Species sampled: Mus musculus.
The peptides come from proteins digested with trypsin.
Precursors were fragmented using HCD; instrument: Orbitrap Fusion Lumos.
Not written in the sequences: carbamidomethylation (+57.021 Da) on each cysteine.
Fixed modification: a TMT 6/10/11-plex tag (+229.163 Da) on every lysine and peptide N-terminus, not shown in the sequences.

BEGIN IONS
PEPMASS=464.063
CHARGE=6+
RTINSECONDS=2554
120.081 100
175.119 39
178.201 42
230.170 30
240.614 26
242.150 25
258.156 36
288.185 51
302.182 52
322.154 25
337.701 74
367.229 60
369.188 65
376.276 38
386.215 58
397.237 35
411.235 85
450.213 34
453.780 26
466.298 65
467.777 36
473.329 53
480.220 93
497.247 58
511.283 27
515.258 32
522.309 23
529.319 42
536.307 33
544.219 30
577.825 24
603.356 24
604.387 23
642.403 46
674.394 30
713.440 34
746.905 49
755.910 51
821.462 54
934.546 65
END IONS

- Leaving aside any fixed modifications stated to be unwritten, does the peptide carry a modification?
  Yes: oxidation on M20.

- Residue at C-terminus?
  Arginine, symbol R.

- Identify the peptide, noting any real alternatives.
  1. HVHAFIHTPTGTHFCEVEQM[Oxidation]R (prob. 0.99)

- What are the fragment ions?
  immonium F (120.081), y1 (175.119), tag ion (230.170), y2-CH4SO (258.156), b3²⁺ (302.182), y2 (322.154), b4²⁺ (337.701), b1 (367.229), y3-CH4SO (386.215), b5²⁺ (411.235), y3 (450.213), b2 (466.298), b6²⁺ (467.777), y4-CH4SO (515.258), b7²⁺ (536.307), b8-H2O²⁺ (577.825), b3 (603.356), b4 (674.394), b12-H2O²⁺ (755.910), b5 (821.462), b6 (934.546)

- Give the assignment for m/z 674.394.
  At m/z 674.394: b4, corresponding to the first 4 residues (HVHA), charge 1+.

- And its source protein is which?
  Uricase (Uox, P25688), residues 127 to 147.

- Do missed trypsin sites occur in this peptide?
  Missed sites: 0.